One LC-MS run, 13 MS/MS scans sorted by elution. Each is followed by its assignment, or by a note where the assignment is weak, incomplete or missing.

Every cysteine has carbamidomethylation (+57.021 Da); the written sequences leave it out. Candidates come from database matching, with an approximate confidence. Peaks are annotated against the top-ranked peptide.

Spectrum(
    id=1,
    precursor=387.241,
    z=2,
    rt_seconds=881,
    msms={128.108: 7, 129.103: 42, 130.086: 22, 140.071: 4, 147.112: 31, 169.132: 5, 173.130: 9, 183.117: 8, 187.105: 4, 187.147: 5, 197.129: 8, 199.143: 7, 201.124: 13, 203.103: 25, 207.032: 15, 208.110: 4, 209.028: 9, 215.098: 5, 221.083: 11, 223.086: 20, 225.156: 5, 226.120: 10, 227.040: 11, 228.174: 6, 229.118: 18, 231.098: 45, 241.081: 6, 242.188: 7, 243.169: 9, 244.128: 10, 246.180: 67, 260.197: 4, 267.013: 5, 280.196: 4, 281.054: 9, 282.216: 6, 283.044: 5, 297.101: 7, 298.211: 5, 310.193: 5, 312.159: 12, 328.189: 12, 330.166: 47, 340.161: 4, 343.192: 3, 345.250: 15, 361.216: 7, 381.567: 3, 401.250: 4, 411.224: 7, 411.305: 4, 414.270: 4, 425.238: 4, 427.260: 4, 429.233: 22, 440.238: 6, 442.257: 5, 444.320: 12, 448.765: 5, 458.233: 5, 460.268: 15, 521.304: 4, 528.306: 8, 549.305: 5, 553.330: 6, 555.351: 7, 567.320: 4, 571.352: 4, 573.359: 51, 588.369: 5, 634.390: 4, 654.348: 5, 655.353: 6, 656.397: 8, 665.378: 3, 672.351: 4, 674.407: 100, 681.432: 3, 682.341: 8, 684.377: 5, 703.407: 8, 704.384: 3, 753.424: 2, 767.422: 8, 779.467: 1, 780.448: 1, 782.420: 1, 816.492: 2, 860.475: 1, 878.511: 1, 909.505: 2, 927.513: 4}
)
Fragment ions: 147.112: y1, 246.180: y2, 345.250: y3, 444.320: y4, 573.359: y5, 674.407: y6, 201.124: b2, 330.166: b3, 429.233: b4, 528.306: b5, 129.103: y1-H2O, 130.086: y1-NH3, 555.351: y5-H2O, 656.397: y6-H2O, 312.159: b3-H2O, 411.224: b4-H2O, 173.130: a2, 199.143: internal-VV, 203.103: internal-TE-CO, 229.118: internal-EV, 231.098: internal-TE, 298.211: internal-VVV, 328.189: internal-EVV
Candidate sequences:
1. VTEVVVK (confidence 95%)
Molecular formula: C35H64N8O11
From protein: Clusterin (CLU, Q9XSC5)
Order not shown by the fragments: none

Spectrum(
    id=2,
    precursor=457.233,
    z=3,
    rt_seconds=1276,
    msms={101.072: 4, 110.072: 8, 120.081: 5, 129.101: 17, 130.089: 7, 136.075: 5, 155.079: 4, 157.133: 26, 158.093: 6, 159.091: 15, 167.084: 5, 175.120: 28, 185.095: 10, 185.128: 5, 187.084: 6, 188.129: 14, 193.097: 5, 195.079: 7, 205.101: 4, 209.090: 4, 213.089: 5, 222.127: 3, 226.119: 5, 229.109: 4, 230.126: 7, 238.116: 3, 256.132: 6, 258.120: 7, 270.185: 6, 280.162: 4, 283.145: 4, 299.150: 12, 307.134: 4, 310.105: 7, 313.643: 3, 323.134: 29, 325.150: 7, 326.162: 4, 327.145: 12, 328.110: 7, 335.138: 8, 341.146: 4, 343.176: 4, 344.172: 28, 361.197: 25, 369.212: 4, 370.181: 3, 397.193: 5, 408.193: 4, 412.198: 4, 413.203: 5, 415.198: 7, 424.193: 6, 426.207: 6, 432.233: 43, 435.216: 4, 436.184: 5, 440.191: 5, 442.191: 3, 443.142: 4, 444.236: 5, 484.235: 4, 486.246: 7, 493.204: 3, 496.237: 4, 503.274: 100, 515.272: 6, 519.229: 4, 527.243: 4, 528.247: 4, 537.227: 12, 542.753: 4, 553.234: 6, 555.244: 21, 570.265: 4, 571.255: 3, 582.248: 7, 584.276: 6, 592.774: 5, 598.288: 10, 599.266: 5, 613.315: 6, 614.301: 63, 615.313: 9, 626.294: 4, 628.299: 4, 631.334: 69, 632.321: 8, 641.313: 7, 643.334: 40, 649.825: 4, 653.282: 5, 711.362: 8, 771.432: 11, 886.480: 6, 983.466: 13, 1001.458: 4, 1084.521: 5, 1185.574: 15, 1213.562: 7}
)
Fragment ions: -
Candidate sequences: no peptide assigned

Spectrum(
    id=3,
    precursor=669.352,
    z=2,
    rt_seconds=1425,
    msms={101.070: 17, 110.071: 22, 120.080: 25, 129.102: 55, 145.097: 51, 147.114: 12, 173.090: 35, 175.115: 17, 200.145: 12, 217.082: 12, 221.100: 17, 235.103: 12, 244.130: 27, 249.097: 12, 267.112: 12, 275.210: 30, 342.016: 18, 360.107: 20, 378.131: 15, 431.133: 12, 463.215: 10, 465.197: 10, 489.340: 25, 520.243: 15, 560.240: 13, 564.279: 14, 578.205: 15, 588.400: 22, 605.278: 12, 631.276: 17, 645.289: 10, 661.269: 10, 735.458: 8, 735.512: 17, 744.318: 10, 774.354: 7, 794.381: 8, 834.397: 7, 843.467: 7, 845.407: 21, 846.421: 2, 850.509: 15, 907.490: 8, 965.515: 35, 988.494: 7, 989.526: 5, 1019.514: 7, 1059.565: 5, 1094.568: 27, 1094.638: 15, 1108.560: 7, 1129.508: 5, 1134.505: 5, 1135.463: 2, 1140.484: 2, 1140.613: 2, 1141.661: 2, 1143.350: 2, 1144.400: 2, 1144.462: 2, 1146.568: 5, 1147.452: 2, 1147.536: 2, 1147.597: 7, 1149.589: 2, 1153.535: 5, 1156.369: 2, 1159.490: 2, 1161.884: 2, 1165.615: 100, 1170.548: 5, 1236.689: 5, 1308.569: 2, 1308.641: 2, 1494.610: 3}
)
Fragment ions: -
Candidate sequences: unknown

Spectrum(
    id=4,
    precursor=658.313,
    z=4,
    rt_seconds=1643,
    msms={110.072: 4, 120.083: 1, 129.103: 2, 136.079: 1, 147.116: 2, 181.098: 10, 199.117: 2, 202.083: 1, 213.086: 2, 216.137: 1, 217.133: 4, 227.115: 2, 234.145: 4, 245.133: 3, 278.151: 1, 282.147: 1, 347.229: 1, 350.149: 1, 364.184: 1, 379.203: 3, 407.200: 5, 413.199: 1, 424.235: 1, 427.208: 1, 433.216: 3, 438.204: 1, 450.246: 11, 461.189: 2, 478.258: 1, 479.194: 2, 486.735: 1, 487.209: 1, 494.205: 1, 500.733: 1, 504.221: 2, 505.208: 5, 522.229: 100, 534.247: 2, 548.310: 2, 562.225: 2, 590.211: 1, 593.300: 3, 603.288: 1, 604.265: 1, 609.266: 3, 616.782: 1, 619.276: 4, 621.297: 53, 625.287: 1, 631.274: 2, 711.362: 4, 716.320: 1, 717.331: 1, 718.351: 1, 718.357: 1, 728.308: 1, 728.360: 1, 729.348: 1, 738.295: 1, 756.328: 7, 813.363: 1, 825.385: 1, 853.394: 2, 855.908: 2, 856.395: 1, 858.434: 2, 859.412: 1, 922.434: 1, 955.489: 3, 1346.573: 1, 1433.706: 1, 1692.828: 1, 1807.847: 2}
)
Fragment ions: -
Candidate sequences: no confident match

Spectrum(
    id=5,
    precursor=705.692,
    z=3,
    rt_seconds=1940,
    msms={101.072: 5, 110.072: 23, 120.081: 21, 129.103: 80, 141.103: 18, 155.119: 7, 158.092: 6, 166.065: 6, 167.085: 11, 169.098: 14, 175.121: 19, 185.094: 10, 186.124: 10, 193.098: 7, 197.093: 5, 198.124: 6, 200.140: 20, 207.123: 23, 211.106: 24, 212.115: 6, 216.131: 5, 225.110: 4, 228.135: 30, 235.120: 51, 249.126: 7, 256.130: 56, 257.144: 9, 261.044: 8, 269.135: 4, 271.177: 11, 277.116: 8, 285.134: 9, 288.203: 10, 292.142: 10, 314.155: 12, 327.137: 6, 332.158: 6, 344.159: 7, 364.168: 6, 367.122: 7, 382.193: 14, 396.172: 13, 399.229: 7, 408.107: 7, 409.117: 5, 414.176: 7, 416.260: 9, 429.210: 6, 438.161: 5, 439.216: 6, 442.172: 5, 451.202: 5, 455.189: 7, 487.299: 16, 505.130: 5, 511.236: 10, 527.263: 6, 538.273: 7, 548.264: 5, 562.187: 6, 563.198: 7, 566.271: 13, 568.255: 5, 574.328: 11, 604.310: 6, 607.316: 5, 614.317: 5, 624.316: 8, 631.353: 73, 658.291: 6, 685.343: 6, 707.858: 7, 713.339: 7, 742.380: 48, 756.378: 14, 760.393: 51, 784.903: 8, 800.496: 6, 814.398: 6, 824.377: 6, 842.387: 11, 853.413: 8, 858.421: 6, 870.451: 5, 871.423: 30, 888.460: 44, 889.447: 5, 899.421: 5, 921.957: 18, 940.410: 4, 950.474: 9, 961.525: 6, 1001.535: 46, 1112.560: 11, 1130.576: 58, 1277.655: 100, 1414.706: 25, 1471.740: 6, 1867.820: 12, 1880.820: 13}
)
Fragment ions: -
Candidate sequences: none found

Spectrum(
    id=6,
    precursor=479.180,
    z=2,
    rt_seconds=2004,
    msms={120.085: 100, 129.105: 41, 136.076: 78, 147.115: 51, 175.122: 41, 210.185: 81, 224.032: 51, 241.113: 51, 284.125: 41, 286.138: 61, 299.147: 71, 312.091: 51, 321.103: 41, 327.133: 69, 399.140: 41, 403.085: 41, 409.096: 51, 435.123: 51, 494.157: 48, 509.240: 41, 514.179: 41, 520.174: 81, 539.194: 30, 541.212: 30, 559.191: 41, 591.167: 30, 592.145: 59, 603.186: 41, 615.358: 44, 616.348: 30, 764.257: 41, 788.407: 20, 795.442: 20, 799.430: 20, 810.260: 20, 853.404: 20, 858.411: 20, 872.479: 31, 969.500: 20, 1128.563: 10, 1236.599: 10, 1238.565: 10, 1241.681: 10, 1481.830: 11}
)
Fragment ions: -
Candidate sequences: no confident match

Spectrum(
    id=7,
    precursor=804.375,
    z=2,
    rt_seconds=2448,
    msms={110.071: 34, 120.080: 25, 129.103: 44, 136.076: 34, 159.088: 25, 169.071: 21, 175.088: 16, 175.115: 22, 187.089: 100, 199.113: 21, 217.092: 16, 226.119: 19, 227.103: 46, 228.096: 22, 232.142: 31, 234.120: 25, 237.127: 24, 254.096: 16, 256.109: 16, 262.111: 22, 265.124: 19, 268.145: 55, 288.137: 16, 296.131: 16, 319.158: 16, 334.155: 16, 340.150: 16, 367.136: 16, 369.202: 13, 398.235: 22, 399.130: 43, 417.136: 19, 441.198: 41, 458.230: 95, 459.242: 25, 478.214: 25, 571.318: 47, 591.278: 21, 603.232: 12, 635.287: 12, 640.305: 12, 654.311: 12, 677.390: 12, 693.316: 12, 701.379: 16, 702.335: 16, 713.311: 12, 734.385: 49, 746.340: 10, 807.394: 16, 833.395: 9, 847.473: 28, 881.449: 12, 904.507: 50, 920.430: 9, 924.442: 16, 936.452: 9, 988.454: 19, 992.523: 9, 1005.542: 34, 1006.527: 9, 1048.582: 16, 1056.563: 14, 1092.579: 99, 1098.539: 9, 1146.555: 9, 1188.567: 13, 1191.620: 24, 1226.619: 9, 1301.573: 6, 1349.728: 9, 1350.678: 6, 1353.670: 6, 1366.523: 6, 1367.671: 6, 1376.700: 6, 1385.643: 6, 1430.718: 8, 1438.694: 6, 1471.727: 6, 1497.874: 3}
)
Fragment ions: -
Candidate sequences: none found

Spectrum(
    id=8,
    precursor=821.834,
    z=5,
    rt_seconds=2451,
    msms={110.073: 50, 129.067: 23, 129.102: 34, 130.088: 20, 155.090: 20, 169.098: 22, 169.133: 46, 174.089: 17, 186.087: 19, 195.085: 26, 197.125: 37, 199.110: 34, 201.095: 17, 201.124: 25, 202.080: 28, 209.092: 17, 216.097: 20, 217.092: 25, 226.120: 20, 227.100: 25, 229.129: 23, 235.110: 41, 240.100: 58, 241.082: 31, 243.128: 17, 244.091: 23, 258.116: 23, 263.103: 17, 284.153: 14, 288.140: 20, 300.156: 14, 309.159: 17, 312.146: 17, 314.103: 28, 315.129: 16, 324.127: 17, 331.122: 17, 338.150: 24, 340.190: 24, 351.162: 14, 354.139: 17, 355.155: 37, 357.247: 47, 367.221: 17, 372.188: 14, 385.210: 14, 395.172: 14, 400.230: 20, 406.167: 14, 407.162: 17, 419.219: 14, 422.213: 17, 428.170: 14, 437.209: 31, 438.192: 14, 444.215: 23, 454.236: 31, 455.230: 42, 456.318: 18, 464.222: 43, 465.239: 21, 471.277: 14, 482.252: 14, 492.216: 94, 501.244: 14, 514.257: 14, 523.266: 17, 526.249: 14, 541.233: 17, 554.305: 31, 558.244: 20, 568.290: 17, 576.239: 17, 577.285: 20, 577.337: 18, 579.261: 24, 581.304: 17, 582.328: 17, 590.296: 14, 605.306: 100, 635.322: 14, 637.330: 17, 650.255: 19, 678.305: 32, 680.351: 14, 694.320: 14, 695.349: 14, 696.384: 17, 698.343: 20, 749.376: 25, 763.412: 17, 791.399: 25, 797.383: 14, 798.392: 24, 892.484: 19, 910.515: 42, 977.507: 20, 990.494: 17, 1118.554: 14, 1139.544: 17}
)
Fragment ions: -
Candidate sequences: no reliable match

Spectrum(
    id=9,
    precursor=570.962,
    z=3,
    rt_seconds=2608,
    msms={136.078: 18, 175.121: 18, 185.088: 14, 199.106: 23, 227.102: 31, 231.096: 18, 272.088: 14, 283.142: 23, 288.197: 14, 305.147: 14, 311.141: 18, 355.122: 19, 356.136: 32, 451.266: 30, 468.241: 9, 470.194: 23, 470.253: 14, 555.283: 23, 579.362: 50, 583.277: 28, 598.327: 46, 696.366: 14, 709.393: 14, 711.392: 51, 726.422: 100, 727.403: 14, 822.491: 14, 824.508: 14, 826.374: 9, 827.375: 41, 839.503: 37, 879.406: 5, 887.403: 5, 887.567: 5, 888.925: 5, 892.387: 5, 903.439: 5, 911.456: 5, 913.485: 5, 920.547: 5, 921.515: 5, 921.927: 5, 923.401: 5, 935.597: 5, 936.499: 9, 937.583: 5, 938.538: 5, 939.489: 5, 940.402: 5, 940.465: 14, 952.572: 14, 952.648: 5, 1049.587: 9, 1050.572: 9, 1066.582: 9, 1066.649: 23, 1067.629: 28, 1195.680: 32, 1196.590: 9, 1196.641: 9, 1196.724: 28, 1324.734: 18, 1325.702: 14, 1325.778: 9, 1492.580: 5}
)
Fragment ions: 579.362: y4, 726.422: y5, 839.503: y6, 1066.649: y8, 1195.680: y9, 1324.734: y10, 711.392: y11++, 709.393: y5-NH3, 822.491: y6-NH3, 272.088: b3-H2O, 136.078: Imm-Y
Candidate sequences:
1. SSDPEENLLFYLRK (confidence 98%)
Molecular formula: C77H119N19O25
Order not shown by the fragments: S1-D3, N7-L8, Y11-K14

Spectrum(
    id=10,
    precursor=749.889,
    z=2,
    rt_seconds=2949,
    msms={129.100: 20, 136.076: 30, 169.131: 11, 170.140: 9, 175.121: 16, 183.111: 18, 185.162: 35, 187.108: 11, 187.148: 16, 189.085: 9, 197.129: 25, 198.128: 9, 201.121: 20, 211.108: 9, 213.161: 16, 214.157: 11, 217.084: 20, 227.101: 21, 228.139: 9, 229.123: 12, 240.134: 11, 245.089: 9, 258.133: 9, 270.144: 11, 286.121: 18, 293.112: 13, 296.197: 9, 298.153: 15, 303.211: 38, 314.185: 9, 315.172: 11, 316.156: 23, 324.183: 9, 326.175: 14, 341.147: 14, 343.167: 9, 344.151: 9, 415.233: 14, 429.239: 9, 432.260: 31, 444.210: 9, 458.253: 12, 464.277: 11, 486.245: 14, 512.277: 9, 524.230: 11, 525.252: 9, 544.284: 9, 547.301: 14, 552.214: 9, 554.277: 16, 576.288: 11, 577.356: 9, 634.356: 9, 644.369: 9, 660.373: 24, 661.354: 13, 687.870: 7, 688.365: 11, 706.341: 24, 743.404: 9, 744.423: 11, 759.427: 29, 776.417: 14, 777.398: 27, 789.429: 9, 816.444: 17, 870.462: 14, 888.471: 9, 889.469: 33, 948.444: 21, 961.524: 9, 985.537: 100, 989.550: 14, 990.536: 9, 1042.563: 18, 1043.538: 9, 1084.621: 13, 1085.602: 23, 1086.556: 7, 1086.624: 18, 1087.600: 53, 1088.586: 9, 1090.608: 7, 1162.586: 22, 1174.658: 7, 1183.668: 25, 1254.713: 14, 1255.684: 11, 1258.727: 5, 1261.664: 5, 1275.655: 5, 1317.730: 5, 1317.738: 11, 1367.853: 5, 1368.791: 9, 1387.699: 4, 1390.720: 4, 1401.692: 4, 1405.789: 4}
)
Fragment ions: -
Candidate sequences: none found

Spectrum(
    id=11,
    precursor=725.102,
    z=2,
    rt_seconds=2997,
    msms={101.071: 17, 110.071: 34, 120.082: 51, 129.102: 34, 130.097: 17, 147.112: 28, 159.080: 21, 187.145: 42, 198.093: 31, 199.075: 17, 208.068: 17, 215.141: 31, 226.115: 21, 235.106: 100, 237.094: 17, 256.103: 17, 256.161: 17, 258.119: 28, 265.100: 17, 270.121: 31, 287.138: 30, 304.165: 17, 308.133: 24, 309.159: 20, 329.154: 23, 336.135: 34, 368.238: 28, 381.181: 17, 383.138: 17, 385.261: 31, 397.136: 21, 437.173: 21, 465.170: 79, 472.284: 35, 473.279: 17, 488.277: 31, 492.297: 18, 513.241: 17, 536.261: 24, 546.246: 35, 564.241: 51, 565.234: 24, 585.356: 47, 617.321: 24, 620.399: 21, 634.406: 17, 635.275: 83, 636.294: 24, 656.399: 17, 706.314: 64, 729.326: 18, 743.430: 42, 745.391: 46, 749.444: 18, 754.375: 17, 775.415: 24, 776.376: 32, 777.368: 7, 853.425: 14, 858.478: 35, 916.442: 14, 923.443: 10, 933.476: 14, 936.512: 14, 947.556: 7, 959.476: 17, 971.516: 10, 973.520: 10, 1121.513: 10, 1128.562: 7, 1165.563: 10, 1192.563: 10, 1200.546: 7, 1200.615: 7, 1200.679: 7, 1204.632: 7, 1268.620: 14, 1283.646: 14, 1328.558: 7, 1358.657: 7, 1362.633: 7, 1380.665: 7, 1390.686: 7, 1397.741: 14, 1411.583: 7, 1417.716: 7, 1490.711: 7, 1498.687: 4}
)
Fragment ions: -
Candidate sequences: no peptide assigned

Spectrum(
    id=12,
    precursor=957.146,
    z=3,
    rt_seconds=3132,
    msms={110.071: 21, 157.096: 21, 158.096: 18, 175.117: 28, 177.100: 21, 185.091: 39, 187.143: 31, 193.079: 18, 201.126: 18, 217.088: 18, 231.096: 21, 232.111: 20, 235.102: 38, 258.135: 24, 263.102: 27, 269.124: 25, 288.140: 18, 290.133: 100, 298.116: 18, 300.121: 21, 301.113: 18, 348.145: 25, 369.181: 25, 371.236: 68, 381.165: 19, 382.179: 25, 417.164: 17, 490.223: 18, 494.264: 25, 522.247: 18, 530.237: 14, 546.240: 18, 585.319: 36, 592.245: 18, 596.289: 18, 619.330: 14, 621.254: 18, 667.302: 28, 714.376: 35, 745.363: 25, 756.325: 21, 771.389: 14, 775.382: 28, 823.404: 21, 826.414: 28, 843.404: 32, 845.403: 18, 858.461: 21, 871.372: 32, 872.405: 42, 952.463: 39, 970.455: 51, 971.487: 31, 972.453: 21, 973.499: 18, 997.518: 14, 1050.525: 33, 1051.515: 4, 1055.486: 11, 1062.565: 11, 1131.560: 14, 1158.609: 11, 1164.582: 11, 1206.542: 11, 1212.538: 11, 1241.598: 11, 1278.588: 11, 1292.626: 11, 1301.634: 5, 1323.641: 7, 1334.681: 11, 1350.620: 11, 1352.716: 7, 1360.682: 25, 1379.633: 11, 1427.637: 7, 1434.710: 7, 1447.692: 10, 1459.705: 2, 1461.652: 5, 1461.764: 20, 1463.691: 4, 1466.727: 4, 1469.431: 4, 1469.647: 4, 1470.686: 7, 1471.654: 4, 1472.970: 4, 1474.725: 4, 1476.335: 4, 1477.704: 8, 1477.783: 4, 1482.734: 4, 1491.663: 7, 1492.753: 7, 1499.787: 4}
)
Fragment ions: -
Candidate sequences: no confident match

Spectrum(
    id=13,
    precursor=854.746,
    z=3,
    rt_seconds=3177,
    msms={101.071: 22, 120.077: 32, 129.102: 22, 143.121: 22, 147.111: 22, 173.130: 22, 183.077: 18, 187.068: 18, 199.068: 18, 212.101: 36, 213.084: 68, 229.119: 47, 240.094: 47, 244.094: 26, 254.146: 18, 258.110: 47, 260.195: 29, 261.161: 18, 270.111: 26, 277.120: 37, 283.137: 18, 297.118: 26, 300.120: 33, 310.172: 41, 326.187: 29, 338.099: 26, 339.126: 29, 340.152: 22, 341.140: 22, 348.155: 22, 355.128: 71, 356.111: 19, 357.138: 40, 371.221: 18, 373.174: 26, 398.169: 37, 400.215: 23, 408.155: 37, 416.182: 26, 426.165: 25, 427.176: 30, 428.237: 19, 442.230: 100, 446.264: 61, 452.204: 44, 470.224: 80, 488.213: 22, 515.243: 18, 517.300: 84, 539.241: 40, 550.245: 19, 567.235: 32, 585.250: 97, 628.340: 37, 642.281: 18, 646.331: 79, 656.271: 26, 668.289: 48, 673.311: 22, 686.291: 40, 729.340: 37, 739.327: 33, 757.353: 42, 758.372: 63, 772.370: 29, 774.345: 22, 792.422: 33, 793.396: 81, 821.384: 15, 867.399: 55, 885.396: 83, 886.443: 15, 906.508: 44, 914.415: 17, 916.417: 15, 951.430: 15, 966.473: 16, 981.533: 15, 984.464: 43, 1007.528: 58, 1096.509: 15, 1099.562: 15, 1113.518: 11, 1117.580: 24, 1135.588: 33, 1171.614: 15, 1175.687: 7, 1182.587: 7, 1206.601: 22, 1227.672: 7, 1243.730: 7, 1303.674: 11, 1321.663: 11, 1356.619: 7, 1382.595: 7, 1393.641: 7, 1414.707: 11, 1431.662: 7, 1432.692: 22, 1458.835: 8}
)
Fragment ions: -
Candidate sequences: no reliable match

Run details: Sampled organism(s): Oryctolagus cuniculus. The study asks whether 18 generations of selection for daily weight gain in a paternal rabbit line changed semen traits, the seminal plasma and sperm proteome, and fertility, by comparing two groups re-derived from vitrified embryos. These runs form a spectral library: a pool of seminal plasma from both groups, split into gel slices and run in data-dependent mode to support later SWATH quantification. Pooled seminal plasma was resolved by 1D SDS-PAGE into 5 slices, in-gel trypsin digested, and analysed by nano-LC (C18, 30 min gradient) on a TripleTOF 5600 in data-dependent acquisition for a spectral library. Recorded for this sample: strain: paternal line R; material: seminal plasma; extract: 1D SDS-PAGE gel slices, in-gel trypsin digest. Protease for the digest: trypsin. Spectra were acquired on TripleTOF 5600.